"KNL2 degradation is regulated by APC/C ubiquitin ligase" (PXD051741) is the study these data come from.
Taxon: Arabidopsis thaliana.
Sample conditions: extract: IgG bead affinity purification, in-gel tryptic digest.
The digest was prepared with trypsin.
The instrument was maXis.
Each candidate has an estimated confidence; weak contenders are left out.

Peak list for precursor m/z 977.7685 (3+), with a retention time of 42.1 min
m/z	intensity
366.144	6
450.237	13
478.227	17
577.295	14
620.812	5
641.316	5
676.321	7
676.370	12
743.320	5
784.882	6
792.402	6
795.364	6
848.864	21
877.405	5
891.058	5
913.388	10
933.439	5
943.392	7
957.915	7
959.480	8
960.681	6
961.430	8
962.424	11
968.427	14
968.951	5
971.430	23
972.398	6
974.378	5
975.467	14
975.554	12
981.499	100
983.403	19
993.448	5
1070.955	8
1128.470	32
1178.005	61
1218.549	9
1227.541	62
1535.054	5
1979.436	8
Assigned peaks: 450.237 [a4], 478.227 [b4], 577.295 [b5], 676.370 [b6], 795.364 [y7], 848.864 [y15²⁺], 913.388 [y16²⁺], 993.448 [y9-NH3], 1070.955 [y19²⁺], 1128.470 [y20²⁺], 1178.005 [y21²⁺], 1218.549 [b11-NH3], 1227.541 [y22²⁺]
Ranking:
- YSNIVVDDTVEPDEN(+0.98)ETSKPTDYDGK	fair, 75%
- something else	speculative, 25%